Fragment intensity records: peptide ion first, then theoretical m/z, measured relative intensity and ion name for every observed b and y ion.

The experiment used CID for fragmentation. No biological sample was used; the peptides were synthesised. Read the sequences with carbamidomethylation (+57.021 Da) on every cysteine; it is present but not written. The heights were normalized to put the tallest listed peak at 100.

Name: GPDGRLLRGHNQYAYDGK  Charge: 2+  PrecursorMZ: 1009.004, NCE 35
[482.225, 1%][y_4] [483.231, 1%][b_5] [548.246, 1%][y_9++] [553.262, 1%][y_5] [587.315, 1%][b_11++] [651.345, 1%][b_12++]
[709.399, 1%][b_7] [716.325, 1%][y_6] [732.876, 1%][b_13++] [768.395, 1%][b_14++] [844.384, 1%][y_7] [849.927, 2%][b_15++]
[865.500, 12%][b_8] [874.453, 34%][y_15++] [907.440, 100%][b_16++] [922.522, 1%][b_9] [931.966, 4%][y_16++] [935.951, 11%][b_17++]
[958.427, 1%][y_8] [980.493, 1%][y_17++] [1059.581, 1%][b_10] [1095.485, 1%][y_9] [1152.507, 1%][y_10] [1173.624, 1%][b_11]
[1301.682, 1%][b_12] [1308.608, 1%][y_11] [1421.692, 1%][y_12] [1534.776, 1%][y_13] [1535.783, 1%][b_14]

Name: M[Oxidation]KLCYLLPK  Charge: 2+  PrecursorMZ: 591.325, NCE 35
[244.166, 50%][y_2] [275.130, 1%][b_4++] [276.138, 16%][b_2] [317.202, 1%][y_5++] [357.250, 14%][y_3] [389.222, 17%][b_3]
[397.217, 1%][y_6++] [413.204, 1%][b_6++] [453.760, 1%][y_7++] [469.746, 2%][b_7++] [470.334, 4%][y_4] [517.807, 5%][y_8++]
[518.272, 5%][b_8++] [549.252, 5%][b_4] [633.397, 10%][y_5] [712.316, 4%][b_5] [793.428, 51%][y_6] [825.400, 18%][b_6]
[906.512, 66%][y_7] [938.484, 100%][b_7] [1034.607, 3%][y_8] [1035.537, 2%][b_8]

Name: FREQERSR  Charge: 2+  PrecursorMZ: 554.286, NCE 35
[175.119, 28%][y_1] [262.151, 32%][y_2] [274.151, 10%][y_4++] [281.143, 2%][b_4++] [304.177, 27%][b_2] [338.180, 23%][y_5++]
[345.664, 12%][b_5++] [402.702, 46%][y_6++] [418.252, 100%][y_3] [423.714, 60%][b_6++] [433.219, 71%][b_3] [467.230, 86%][b_7++]
[561.278, 18%][b_4] [675.353, 48%][y_5] [690.321, 98%][b_5] [804.396, 75%][y_6] [846.422, 51%][b_6] [933.454, 25%][b_7]
[960.497, 40%][y_7]

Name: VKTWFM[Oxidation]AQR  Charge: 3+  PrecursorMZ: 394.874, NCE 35
[152.092, 1%][y_2++] [165.113, 1%][b_3++] [175.119, 5%][y_1] [187.611, 2%][y_3++] [228.171, 21%][b_2] [258.152, 2%][b_4++]
[261.129, 24%][y_4++] [303.178, 14%][y_2] [329.218, 4%][b_3] [331.687, 23%][b_5++] [334.663, 31%][y_5++] [374.215, 97%][y_3]
[405.204, 15%][b_6++] [427.703, 8%][y_6++] [440.723, 5%][b_7++] [478.226, 77%][y_7++] [504.752, 3%][b_8++] [515.298, 8%][b_4]
[521.250, 38%][y_4] [542.274, 100%][y_8++] [662.366, 11%][b_5] [668.318, 20%][y_5] [809.401, 1%][b_6] [854.398, 1%][y_6]
[880.439, 1%][b_7] [955.445, 1%][y_7]

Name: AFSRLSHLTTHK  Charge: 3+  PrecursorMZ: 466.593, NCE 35
[147.113, 15%][y_1] [193.113, 1%][y_3++] [219.113, 4%][b_2] [284.172, 7%][y_2] [288.169, 2%][b_5++] [300.179, 6%][y_5++]
[306.145, 1%][b_3] [331.685, 4%][b_6++] [368.709, 13%][y_6++] [385.219, 12%][y_3] [400.214, 63%][b_7++] [456.756, 100%][b_8++]
[462.246, 2%][b_4] [486.267, 31%][y_4] [507.280, 7%][b_9++] [546.817, 7%][y_9++] [557.804, 11%][b_10++] [575.330, 23%][b_5]
[590.333, 51%][y_10++] [599.351, 33%][y_5] [626.333, 83%][b_11++] [662.362, 8%][b_6] [736.410, 2%][y_6] [799.421, 7%][b_7]
[912.505, 4%][b_8] [936.526, 1%][y_8] [1013.553, 1%][b_9] [1114.600, 2%][b_10]

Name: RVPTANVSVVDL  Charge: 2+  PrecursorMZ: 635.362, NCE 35
[247.129, 16%][y_2] [256.177, 5%][b_2] [320.182, 1%][b_6++] [346.197, 20%][y_3] [353.230, 1%][b_3] [369.716, 2%][b_7++]
[413.233, 2%][b_8++] [445.266, 6%][y_4] [454.277, 81%][b_4] [462.767, 41%][b_9++] [512.301, 100%][b_10++] [525.314, 4%][b_5]
[532.298, 13%][y_5] [569.814, 69%][b_11++] [639.357, 1%][b_6] [738.426, 28%][b_7] [745.409, 2%][y_7] [816.446, 1%][y_8]
[825.458, 9%][b_8] [917.494, 1%][y_9] [924.526, 74%][b_9] [1014.547, 9%][y_10] [1023.595, 45%][b_10] [1138.621, 5%][b_11]

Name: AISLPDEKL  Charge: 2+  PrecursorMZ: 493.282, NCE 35
[185.128, 24%][b_2] [260.197, 3%][y_2] [272.160, 9%][b_3] [301.163, 2%][y_5++] [385.245, 11%][b_4] [389.239, 4%][y_3]
[401.221, 6%][y_7++] [427.735, 10%][b_8++] [457.763, 2%][y_8++] [482.297, 1%][b_5] [504.266, 1%][y_4] [597.324, 2%][b_6]
[601.319, 65%][y_5] [714.403, 13%][y_6] [726.367, 3%][b_7] [801.435, 100%][y_7] [854.462, 10%][b_8] [914.519, 1%][y_8]

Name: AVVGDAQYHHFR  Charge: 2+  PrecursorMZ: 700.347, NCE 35
[270.181, 2%][b_3] [322.187, 16%][y_2] [327.203, 1%][b_4] [442.230, 6%][b_5] [444.217, 1%][y_6++] [459.246, 37%][y_3]
[471.227, 4%][b_9++] [479.736, 25%][y_7++] [513.267, 3%][b_6] [537.249, 7%][y_8++] [539.757, 1%][b_10++] [565.760, 31%][y_9++]
[596.305, 37%][y_4] [613.291, 1%][b_11++] [615.294, 100%][y_10++] [641.325, 5%][b_7] [664.828, 7%][y_11++] [759.369, 30%][y_5]
[804.389, 6%][b_8] [887.427, 17%][y_6] [941.448, 22%][b_9] [958.464, 27%][y_7] [1073.491, 6%][y_8] [1078.506, 14%][b_10]
[1130.513, 22%][y_9] [1225.575, 7%][b_11] [1229.581, 9%][y_10] [1328.649, 1%][y_11]

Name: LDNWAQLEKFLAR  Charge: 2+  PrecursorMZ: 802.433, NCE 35
[229.118, 1%][b_2] [246.156, 2%][y_2] [343.161, 4%][b_3] [359.240, 6%][y_3] [382.227, 1%][y_6++] [502.798, 2%][y_8++]
[506.309, 22%][y_4] [529.241, 4%][b_4] [538.317, 4%][y_9++] [549.783, 1%][b_9++] [600.278, 5%][b_5] [623.317, 1%][b_10++]
[631.356, 15%][y_10++] [634.404, 27%][y_5] [679.859, 10%][b_11++] [688.378, 100%][y_11++] [715.377, 1%][b_12++] [728.336, 5%][b_6]
[745.891, 9%][y_12++] [763.446, 34%][y_6] [841.420, 4%][b_7] [876.530, 33%][y_7] [970.463, 5%][b_8] [1004.589, 38%][y_8]
[1075.626, 48%][y_9] [1098.558, 1%][b_9] [1245.626, 4%][b_10] [1261.705, 5%][y_10] [1358.710, 2%][b_11] [1375.748, 1%][y_11]
[1429.747, 3%][b_12] [1490.775, 1%][y_12]